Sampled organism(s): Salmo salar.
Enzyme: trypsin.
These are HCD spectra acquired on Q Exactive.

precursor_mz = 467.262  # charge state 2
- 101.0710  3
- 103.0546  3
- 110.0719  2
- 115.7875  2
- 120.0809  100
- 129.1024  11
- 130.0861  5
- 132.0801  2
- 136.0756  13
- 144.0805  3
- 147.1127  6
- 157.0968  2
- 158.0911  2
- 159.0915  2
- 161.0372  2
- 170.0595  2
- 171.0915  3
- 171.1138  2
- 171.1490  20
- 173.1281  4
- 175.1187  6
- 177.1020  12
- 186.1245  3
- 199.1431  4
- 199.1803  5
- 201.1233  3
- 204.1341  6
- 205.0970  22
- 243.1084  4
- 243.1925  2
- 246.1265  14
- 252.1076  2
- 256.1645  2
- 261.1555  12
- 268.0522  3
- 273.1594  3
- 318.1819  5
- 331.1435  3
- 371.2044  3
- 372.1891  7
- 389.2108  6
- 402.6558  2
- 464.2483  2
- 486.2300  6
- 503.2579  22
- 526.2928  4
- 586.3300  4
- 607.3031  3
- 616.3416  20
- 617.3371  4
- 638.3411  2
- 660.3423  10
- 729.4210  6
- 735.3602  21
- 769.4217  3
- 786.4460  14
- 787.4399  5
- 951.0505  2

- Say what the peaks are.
  - 147.1127: y1
- 204.1341: y2
- 261.1555: y3
- 389.2108: y4
- 503.2579: y5
- 616.3416: y6
- 729.4210: y7
- 786.4460: y8
- 205.0970: b2
- 318.1819: b3
- 129.1024: y1-H2O
- 130.0861: y1-NH3
- 186.1245: y2-H2O
- 371.2044: y4-H2O
- 372.1891: y4-NH3
- 486.2300: y5-NH3
- 769.4217: y8-NH3
- 177.1020: a2
- 171.1138: internal GL
- 243.1084: internal NQ
- 101.0710: immonium Q
- 120.0809: immonium F

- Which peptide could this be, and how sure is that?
  FGLINQGGK (very strong, 99%)

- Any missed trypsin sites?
  Zero.

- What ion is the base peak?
  Ion: immonium F. m/z: 120.0809. Corresponds to the immonium ion of phenylalanine.

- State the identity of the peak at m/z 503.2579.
  The peak at m/z 503.2579 is assigned to y5, which represents the last 5 residues (NQGGK), charge 1+.